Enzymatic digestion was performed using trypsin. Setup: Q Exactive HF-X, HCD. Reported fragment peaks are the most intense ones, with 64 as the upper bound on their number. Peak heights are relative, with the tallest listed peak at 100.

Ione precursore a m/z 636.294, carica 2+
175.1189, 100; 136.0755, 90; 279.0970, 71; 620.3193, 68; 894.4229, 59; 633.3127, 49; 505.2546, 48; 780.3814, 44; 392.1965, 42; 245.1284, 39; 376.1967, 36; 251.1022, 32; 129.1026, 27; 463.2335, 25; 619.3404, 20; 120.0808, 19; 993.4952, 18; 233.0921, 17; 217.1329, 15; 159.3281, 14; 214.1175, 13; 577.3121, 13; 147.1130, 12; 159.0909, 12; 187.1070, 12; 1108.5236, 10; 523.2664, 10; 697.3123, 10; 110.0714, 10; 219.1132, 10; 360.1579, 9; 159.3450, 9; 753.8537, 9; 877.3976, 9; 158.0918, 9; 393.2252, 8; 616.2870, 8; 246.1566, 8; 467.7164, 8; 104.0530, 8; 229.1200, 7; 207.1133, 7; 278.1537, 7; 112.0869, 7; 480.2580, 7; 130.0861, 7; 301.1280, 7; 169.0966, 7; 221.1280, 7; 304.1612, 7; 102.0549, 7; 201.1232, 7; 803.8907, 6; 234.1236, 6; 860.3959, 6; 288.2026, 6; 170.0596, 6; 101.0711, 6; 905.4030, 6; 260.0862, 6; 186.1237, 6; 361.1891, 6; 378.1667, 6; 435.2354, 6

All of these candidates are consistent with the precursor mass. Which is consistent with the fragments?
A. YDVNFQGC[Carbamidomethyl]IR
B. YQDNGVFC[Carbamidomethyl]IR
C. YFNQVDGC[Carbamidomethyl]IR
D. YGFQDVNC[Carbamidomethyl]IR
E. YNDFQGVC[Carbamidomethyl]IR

A fits best.

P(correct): 99%
Peak labels: y1 (175.1189) | immonium Y (136.0755) | b2 (279.0970) | y7 (894.4229) | y5 (633.3127) | y4 (505.2546) | y6 (780.3814) | a2 (251.1022) | immonium F (120.0808) | y8 (993.4952) | VN internal (214.1175) | y9 (1108.5236) | b3-H2O (360.1579) | y7-NH3 (877.3976) | y1-NH3 (158.0918) | y5-NH3 (616.2870) | immonium R-NH3 (112.0869) | y2 (288.2026) | immonium Q (101.0711) | VN-CO internal (186.1237) | VNF internal (361.1891) | b3 (378.1667)